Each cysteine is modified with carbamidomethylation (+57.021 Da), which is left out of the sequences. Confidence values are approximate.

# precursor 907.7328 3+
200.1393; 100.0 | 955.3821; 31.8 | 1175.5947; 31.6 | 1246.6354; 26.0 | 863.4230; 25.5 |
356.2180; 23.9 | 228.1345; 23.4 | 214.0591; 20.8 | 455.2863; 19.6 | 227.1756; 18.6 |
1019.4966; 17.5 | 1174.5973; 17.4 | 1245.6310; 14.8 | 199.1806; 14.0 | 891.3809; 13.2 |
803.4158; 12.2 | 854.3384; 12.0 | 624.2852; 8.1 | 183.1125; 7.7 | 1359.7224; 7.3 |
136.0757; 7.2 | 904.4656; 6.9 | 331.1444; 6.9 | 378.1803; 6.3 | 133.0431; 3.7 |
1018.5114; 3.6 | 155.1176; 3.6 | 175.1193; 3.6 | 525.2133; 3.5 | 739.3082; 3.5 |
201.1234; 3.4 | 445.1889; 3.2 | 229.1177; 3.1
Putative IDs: {"NICGISCNKFLDDDLTDDVM[Oxidation]CAK isolated at M+1": "45%", "NICGISCDKFLDDDLTDDVM[Oxidation]CAK": "40%"}
Peak labels for the first candidate:
ion	m/z
immonium C(cam)	133.0431
a2	200.1393
y2-NH3	201.1234
b2	228.1345
int ICG	331.1444
y3	378.1803
b4	445.1889
y4	525.2133
y5	624.2852
y6	739.3082
y7	854.3384
y8	955.3821

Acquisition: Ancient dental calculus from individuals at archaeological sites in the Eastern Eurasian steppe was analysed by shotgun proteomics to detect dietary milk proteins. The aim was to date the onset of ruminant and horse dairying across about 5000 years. Dental calculus demineralized, proteins extracted with a modified SP3 protocol, digested and analysed by LC-MS/MS on a Thermo Q Exactive. Recorded for this sample: organism: Homo sapiens (ancient); material: dental calculus; extract: demineralized, SP3 protein extraction. The protease used was trypsin. For these measurements the instrument was Q Exactive.